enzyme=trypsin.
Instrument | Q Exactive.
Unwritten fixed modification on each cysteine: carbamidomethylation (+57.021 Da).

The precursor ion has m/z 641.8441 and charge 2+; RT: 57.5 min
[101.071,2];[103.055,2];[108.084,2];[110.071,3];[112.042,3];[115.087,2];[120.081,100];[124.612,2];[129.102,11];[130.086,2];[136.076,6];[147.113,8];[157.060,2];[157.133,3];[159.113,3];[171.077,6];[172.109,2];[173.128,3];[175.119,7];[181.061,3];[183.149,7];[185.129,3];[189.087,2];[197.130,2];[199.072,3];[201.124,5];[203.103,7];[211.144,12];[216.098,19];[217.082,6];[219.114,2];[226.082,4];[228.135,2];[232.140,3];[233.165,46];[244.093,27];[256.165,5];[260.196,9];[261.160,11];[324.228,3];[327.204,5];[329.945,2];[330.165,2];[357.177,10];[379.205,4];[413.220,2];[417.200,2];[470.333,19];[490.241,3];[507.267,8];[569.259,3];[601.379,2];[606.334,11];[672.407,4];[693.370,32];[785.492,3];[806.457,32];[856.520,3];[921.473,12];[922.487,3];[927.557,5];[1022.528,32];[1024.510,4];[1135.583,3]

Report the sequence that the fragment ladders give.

The precursor, m/z 641.8441 with charge state 2+, has neutral mass 1281.674 Da.

y series, C-terminal residue first, counted from water plus a proton (19.018):
y1 175.119: +156.101 = R
y2 232.140: +57.021 = G
y3 379.205: +147.065 = F
y4 507.267: +128.062 = Q
y5 606.334: +99.067 = V
y6 693.370: +87.036 = S
y7 806.457: +113.087 = L/I
y8 921.473: +115.016 = D
y9 1022.528: +101.055 = T
MH+ - last y ion: 260.15 = a gap that fits F + L/I (order open)

Partial sequence: <260.15>TDLSVQFGR. Each L may be isoleucine.

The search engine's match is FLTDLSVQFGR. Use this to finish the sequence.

260.15 = FL (calculated 260.152)
Peptide mass: 1281.672 Da (calculated).

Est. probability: 99%
Assignments: 101.071 (immonium Q); 120.081 (immonium F); 173.128 (internal-LS-CO); 175.119 (y(1)+); 189.087 (internal-TD-CO); 199.072 (internal-TD-H2O); 201.124 (internal-LS); 217.082 (internal-TD); 228.135 (internal-VQ); 232.140 (y(2)+); 233.165 (a(2)+); 261.160 (b(2)+); 330.165 (internal-LTD); 379.205 (y(3)+); 417.200 (internal-TDLS); 490.241 (y(4)-NH3+); 507.267 (y(4)+); 606.334 (y(5)+); 693.370 (y(6)+); 806.457 (y(7)+); 921.473 (y(8)+); 1022.528 (y(9)+)
Probably co-isolated: NEIAALAMPIIK (2+), giving 147.113 (y(1)+); 244.093 (b(2)+); 260.196 (y(2)+); 357.177 (b(3)+); 470.333 (y(4)+); 672.407 (y(6)+); 785.492 (y(7)+)